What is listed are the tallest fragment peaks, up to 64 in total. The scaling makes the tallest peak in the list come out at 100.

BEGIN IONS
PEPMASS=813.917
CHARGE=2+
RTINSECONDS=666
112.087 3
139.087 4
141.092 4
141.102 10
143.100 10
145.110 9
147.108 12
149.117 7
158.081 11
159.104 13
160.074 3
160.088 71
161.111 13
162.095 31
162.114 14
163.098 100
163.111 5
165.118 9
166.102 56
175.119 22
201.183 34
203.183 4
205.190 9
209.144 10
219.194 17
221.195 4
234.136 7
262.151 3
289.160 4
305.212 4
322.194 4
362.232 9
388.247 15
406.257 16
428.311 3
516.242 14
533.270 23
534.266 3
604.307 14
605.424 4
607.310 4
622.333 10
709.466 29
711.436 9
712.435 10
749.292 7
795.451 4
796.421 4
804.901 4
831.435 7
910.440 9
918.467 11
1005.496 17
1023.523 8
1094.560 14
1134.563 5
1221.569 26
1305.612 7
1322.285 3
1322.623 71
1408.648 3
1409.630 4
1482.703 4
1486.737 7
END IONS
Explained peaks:
m/z 175.119: y1 +R
m/z 262.151: y2 +S
m/z 533.270: y5 +PSS
m/z 604.307: y6 +A
m/z 831.435: y9 +GGL
m/z 918.467: y10 +S
m/z 1005.496: y11 +S
m/z 1221.569: y13 +SE
m/z 406.257: b1 +(itraq8)-T
m/z 622.333: b3 +SE
m/z 910.440: b7
m/z 1023.523: b8 +L
m/z 1094.560: b9 +A
m/z 516.242: y5-NH3
m/z 804.901: parent-H2O^2
m/z 112.087: R-NH3 immonium
m/z 305.212: intact tag
Rank 1: (itraq8)-TSESSGGLAPSSSR
Estimated probability: 99%
PTMs: an iTRAQ 8-plex tag on the N-terminus
Intensity explained: 23%
Bonds covered: 9 of 13
Order not fixed by the main ion series: S2-E3, P10-S12

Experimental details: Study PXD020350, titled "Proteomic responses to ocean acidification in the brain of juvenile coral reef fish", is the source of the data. The origin of the sample is Acanthochromis polyacanthus. Digestion enzyme: trypsin. Instrument used: Q Exactive HF.